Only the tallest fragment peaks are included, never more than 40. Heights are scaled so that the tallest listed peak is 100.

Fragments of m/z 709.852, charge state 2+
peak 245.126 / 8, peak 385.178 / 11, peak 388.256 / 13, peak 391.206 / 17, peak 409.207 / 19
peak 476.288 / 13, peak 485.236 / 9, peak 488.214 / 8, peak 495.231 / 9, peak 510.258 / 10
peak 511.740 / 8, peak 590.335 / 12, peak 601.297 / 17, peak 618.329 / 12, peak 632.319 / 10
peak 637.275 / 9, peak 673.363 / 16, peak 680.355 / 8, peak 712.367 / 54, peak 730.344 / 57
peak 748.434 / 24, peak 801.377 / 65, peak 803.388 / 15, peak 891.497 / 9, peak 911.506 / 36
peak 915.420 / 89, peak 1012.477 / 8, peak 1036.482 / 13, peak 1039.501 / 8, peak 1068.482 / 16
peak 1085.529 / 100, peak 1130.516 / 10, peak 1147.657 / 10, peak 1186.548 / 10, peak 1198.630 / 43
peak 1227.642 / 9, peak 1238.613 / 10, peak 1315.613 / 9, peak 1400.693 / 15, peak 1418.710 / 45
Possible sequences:
  YGLGLNAGYTFDK 99%
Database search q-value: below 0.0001
Protein match: Outer membrane receptor proteins, mostly Fe transport (SAMN05444388_113112, A0A1M5UEQ7)
Residues: 738-750
Species: Flavobacterium johnsoniae
Measured neutral mass: 1417.689 Da
Fragment ions:
y10: 1085.529
y8: 915.420
y7: 801.377
y6: 730.344
y11: 1198.630
y3: 409.207
b6-17: 601.297
y10-17: 1068.482
a6: 590.335
b6: 618.329
y4: 510.258
y12-17: 1238.613

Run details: The sample originates from Flavobacterium johnsoniae. Protease: trypsin. The peptides were measured on timsTOF Pro.